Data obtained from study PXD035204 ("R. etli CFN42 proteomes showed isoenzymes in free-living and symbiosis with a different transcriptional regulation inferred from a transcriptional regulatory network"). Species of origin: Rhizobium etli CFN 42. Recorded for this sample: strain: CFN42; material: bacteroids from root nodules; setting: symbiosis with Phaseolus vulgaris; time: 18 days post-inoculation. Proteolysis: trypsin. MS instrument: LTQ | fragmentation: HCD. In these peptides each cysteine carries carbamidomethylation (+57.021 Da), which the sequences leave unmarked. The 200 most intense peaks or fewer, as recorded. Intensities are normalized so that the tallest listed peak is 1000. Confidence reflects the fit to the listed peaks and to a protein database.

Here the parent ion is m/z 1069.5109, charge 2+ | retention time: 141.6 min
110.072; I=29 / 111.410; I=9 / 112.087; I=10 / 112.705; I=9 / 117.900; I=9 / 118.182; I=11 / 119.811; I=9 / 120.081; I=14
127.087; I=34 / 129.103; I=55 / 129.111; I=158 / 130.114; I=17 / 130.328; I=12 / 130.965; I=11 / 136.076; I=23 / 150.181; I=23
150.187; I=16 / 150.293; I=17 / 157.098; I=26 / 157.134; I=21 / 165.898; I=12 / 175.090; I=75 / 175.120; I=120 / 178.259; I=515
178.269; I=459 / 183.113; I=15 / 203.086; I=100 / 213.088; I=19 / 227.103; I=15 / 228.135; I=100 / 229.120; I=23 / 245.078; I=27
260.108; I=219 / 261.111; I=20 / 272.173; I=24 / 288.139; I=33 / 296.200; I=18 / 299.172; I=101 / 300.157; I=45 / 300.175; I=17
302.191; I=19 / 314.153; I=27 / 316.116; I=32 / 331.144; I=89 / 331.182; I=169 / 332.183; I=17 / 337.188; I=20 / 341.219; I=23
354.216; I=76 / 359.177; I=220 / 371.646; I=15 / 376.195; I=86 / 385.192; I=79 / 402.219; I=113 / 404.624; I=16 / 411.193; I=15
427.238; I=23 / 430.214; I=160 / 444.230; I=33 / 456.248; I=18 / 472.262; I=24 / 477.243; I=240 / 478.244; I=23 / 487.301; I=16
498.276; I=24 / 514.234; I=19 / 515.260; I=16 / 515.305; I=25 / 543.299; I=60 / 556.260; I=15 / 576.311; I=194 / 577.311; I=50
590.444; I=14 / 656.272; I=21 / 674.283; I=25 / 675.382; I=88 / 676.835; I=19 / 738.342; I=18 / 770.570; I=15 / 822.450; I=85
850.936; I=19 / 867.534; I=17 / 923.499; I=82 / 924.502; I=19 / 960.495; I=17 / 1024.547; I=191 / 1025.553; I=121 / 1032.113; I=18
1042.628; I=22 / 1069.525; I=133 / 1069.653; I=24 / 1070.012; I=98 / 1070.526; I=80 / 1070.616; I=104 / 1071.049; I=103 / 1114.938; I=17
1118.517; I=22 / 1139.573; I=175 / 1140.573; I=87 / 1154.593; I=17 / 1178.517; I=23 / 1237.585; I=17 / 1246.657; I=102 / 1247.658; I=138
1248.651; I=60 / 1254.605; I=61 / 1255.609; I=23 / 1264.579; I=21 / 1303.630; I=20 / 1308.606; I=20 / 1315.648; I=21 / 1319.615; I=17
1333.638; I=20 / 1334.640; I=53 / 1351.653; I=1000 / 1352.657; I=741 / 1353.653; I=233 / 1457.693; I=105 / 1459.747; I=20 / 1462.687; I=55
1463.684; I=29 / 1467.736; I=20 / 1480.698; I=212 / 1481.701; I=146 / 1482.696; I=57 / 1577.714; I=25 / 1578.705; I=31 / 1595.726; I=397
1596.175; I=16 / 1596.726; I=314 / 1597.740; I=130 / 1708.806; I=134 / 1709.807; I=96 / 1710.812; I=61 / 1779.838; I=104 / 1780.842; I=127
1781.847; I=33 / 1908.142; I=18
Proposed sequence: AMGVAIDEPDDTTFVVTGSGR [firm, 99%]
Modified residues: none
Elemental formula: C90H144N24O34S
Share of listed intensity explained: 67%
Backbone bonds with an ion: 17 of 20
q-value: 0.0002
From protein: 3-phosphoshikimate 1-carboxyvinyltransferase (aroA, Q2KBU1)
Organism: Rhizobium etli
Order taken from the database: A1-M2, G18-G20
Marked peaks:
m/z 112.09: imm(R-NH3)
m/z 120.08: imm(F)
m/z 129.10: int GV-CO
m/z 157.10: int GV
m/z 175.09: a2
m/z 175.12: y1
m/z 203.09: b2
m/z 213.09: int PD
m/z 227.10: int EP
m/z 228.14: int GVA
m/z 229.12: int ID
m/z 245.08: int DE
m/z 260.11: b3
m/z 261.11: b3 isotope
m/z 288.14: int MGV
m/z 300.16: int AID
m/z 331.18: a4
m/z 332.18: a4 isotope
m/z 341.22: int GVAI
m/z 359.18: b4
m/z 376.20: y4
m/z 402.22: a5
m/z 430.21: b5
m/z 477.24: y5
m/z 478.24: y5 isotope
m/z 515.31: a6
m/z 543.30: b6
m/z 576.31: y6
m/z 577.31: y6 isotope
m/z 675.38: y7
m/z 822.45: y8
m/z 923.50: y9
m/z 924.50: y9 isotope
m/z 1024.55: y10
m/z 1025.55: y10 isotope
m/z 1139.57: y11
m/z 1140.57: y11 isotope
m/z 1237.59: y12-NH3
m/z 1254.61: y12
m/z 1255.61: y12 isotope
m/z 1333.64: y13-H2O
m/z 1334.64: y13-NH3
m/z 1351.65: y13
m/z 1352.66: y13 isotope
m/z 1353.65: y13 2nd isotope
m/z 1462.69: y14-H2O
m/z 1463.68: y14-H2O isotope
m/z 1480.70: y14
m/z 1481.70: y14 isotope
m/z 1482.70: y14 2nd isotope
m/z 1577.71: y15-H2O
m/z 1578.71: y15-NH3
m/z 1595.73: y15
m/z 1596.73: y15 isotope
m/z 1597.74: y15 2nd isotope
m/z 1708.81: y16
m/z 1709.81: y16 isotope
m/z 1710.81: y16 2nd isotope
m/z 1779.84: y17
m/z 1780.84: y17 isotope
m/z 1781.85: y17 2nd isotope